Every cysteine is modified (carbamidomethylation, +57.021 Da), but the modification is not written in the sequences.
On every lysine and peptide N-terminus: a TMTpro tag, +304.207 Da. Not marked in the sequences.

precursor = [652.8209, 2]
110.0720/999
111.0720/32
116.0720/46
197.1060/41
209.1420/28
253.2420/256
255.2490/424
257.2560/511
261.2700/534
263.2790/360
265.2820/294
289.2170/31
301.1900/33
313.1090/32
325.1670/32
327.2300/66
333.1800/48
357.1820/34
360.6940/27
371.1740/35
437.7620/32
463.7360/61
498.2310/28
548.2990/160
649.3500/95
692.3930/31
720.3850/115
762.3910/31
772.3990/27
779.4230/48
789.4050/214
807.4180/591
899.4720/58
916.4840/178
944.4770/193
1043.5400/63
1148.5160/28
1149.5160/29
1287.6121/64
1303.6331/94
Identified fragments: 498.2310 = y4, 548.2990 = b2 +QD, 649.3500 = b3 +T, 720.3850 = b4 +A, 807.4180 = b5 +S, 944.4770 = b6 +H, 1043.5400 = b7 +V, 789.4050 = b5-H2O, 463.7360 = b6-H2O++, 692.3930 = a4, 779.4230 = a5, 916.4840 = a6, 110.0720 = H immonium
First choice: QDTASHVEN
ID confidence: secure, 99%
Modified residues: only the fixed ones
Precursor mass error: -4.3 ppm
Matched intensity: 46%
Cleavages seen: 6 of 8
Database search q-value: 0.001
Protein match: Condensin complex subunit 2 (Ncaph, A0A9J7JTW2)
Neutral mass: 1303.627 Da
Specificity: one end was not made by the enzyme
Order not fixed by the main ion series: Q1-D2, E8-N9

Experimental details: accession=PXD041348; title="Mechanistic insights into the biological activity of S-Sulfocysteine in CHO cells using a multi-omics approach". Origin (species): Cricetulus griseus. The sample: run type: fraction series; strain: CHO-K1 GS; material: cells; extract: tryptic peptides, high pH reversed-phase fraction; fraction: fraction 1. Proteins were digested with trypsin. Recorded on timsTOF Pro.